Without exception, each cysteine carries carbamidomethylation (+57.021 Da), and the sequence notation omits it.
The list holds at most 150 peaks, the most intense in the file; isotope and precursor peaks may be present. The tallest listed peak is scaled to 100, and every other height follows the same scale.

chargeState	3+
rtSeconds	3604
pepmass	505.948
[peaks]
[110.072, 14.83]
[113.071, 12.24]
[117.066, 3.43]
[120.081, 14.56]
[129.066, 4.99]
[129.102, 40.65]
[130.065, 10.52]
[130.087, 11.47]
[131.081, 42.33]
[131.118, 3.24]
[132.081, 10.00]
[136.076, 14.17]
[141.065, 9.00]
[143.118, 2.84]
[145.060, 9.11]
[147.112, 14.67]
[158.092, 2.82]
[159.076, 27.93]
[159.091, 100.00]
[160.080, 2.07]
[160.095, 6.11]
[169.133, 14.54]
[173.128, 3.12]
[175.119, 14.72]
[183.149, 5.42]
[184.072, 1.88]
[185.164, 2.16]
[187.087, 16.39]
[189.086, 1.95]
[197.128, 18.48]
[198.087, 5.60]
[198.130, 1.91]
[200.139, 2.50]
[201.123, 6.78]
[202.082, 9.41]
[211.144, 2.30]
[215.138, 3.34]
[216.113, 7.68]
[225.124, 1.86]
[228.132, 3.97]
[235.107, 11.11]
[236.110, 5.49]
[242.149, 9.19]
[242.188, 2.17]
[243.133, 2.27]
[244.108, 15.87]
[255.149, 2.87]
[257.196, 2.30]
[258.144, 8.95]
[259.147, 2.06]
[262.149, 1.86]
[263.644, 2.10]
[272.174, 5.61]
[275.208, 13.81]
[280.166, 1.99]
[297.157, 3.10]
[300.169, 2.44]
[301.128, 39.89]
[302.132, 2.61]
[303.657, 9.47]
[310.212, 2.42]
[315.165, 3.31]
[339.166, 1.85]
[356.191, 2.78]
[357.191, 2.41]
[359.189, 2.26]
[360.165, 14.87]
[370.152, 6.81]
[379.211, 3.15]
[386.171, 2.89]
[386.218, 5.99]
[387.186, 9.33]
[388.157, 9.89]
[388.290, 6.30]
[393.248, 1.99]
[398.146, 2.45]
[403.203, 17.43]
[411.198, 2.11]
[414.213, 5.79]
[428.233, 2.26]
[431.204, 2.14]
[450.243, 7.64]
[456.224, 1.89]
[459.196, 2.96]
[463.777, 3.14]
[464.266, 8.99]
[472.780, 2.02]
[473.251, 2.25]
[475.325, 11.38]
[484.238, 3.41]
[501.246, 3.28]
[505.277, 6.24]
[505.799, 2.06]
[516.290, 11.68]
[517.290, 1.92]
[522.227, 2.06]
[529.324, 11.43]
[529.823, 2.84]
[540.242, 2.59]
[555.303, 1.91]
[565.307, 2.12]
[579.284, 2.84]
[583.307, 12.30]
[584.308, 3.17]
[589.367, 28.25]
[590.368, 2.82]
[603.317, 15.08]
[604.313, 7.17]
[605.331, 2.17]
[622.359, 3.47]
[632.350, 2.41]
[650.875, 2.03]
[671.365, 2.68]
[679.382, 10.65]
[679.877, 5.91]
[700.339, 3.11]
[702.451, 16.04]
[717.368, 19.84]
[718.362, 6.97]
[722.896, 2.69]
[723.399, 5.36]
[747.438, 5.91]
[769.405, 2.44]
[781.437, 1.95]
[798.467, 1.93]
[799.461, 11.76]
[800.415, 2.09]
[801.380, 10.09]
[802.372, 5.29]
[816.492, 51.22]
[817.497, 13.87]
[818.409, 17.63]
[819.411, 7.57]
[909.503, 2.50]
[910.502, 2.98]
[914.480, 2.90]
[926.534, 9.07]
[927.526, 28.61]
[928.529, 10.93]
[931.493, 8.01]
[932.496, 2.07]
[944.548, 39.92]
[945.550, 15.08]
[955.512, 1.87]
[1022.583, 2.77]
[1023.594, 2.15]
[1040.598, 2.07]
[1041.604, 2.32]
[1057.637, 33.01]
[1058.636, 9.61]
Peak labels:
* 147.112 = y1
* 275.208 = y2
* 388.290 = y3
* 475.325 = y4
* 589.367 = y5
* 702.451 = y6
* 816.492 = y7
* 944.548 = y8
* 472.780 = y8^2
* 1057.637 = y9
* 529.324 = y9^2
* 622.359 = y10^2
* 650.875 = y11^2
* 679.382 = y12^2
* 722.896 = y13^2
* 159.076 = b2
* 459.196 = b5
* 700.339 = b7
* 129.102 = y1-H2O
* 130.087 = y1-NH3
* 257.196 = y2-H2O
* 799.461 = y7-NH3
* 926.534 = y8-H2O
* 927.526 = y8-NH3
* 463.777 = y8-H2O^2
* 464.266 = y8-NH3^2
* 1040.598 = y9-NH3
* 141.065 = b2-H2O
* 198.087 = b3-H2O
* 131.081 = a2
* 431.204 = a5
* 117.066 = int. SG-CO
* 145.060 = int. SG
* 173.128 = int. SL-CO
* 184.072 = int. NS-H2O
* 200.139 = int. NL-CO
* 201.123 = int. SL
* 202.082 = int. NS
* 216.113 = int. GW-CO
* 228.132 = int. NL
* 242.149 = int. LQ
* 242.188 = int. LK
* 244.108 = int. GW
* 272.174 = int. WL-CO
* 297.157 = int. LNS-H2O
* 300.169 = int. WL
* 301.128 = int. GGW
* 315.165 = int. LNS
* 356.191 = int. LQN
* 357.191 = int. GWL
* 414.213 = int. GGWL
* 159.091 = imm(W)
* 160.080 = b2 M+1
* 160.095 = imm(W) M+1
* 302.132 = int. GGW M+1
* 529.823 = y9^2 M+1
* 590.368 = y5 M+1
* 679.877 = y12^2 M+1
* 817.497 = y7 M+1
* 928.529 = y8-NH3 M+1
* 945.550 = y8 M+1
* 1041.604 = y9-NH3 M+1
* 1058.636 = y9 M+1
Shortlist:
1. ASGGWLQNLNSLKK (0.99)
Calculated monoisotopic mass: 1514.8205 Da | Intensity explained: 60% | Backbone bonds with an ion: 13 of 13 | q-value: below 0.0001 | Protein match: Formate acetyltransferase (pfl, Q59934) | Species: Streptococcus mutans | Precursor neutral mass: 1514.822 Da | Residues the ladder does not order: none

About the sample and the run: The material is from Streptococcus mutans serotype C. Sample details: material: cytoplasmic membrane; medium: Terleckyj defined medium; genotype: wild type. Digest: trypsin. Mass spectrometer used: Q Exactive HF.